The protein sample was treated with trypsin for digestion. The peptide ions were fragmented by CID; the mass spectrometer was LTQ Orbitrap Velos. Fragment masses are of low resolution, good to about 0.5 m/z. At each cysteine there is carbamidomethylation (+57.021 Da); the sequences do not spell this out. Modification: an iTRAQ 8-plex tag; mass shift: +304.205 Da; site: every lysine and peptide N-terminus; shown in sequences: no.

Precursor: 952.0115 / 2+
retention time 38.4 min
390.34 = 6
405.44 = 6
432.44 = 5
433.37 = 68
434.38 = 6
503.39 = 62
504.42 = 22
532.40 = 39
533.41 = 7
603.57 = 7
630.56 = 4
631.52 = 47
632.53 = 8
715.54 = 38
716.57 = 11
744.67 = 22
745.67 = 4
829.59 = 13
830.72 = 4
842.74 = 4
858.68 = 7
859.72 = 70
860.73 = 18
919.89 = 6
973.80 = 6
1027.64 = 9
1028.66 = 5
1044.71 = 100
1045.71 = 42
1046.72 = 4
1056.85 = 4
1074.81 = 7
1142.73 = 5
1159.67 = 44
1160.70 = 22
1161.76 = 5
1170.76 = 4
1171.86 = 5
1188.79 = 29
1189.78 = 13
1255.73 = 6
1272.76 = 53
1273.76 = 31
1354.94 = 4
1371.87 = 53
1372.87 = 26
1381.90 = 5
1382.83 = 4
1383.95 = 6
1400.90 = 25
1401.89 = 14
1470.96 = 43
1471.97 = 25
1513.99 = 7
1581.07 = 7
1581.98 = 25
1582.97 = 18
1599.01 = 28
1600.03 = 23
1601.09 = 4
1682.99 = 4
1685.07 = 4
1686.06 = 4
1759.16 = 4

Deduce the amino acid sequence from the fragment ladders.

The precursor has m/z 952.0115 and charge 2+, which gives a neutral mass of 1902.008 Da.

In the y series, reading runs from the C-terminus and begins at water plus a proton (19.018):
y 390.34: +371.32 = a gap that this step does not resolve
y 503.39: +113.05 = L/I
y 715.54: +212.15 = a mass that would fit D + P, or L/I + V
y 829.59: +114.05 = N
y 1044.71: +215.12 = a mass that would fit N + T, or Q + S
y 1159.67: +114.96 = D
y 1272.76: +113.09 = L/I
y 1371.87: +99.11 = V
y 1470.96: +99.09 = V
Mass difference, last y ion to MH+: 432.06 = Q with the terminal +304.21

The b ladder begins at 1.007 (a proton) and is read from the N-terminus:
b1 433.37: +432.36 = Q with the terminal +304.21
b2 532.40: +99.03 = V
b3 631.52: +99.12 = V
b4 744.67: +113.15 = L/I
b5 859.72: +115.05 = D
b6 973.80: +114.08 = N
b7 1074.81: +101.01 = T
b8 1188.79: +113.98 = N
b10 1400.90: +212.11 = a mass that would fit D + P, or L/I + V
b11 1513.99: +113.09 = L/I
From the final b ion to the full peptide (MH+, water subtracted): 371.02 = a gap that this step does not resolve

Sequence with mass gaps: QVVLDNTN<gap 212.11>L<gap 371.32>. I and L are not distinguished.

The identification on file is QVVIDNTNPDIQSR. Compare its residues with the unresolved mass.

212.11 Da is PD, whose residues add up to 212.080.
371.32 Da is QSR, whose residues add up to 371.192.
Total: 1902.011 Da calculated, 1902.008 Da from the precursor.

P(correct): 99%
Assigned peaks: [(390.34, "y3"), (405.44, "a1"), (433.37, "b1"), (434.38, "b1 isotope"), (503.39, "y4"), (532.40, "b2"), (533.41, "b2 isotope"), (603.57, "a3"), (631.52, "b3"), (632.53, "b3 isotope"), (715.54, "y6"), (716.57, "y6 isotope"), (744.67, "b4"), (745.67, "b4 isotope"), (829.59, "y7"), (830.72, "y7 isotope"), (842.74, "b5-NH3"), (859.72, "b5"), (860.73, "b5 isotope"), (973.80, "b6"), (1027.64, "y9-NH3"), (1028.66, "y9-NH3 isotope"), (1044.71, "y9"), (1045.71, "y9 isotope"), (1056.85, "b7-H2O"), (1074.81, "b7"), (1142.73, "y10-NH3"), (1159.67, "y10"), (1160.70, "y10 isotope"), (1170.76, "b8-H2O"), (1171.86, "b8-NH3"), (1188.79, "b8"), (1189.78, "b8 isotope"), (1255.73, "y11-NH3"), (1272.76, "y11"), (1273.76, "y11 isotope"), (1354.94, "y12-NH3"), (1371.87, "y12"), (1372.87, "y12 isotope"), (1383.95, "b10-NH3"), (1400.90, "b10"), (1401.89, "b10 isotope"), (1470.96, "y13"), (1471.97, "y13 isotope"), (1513.99, "b11")]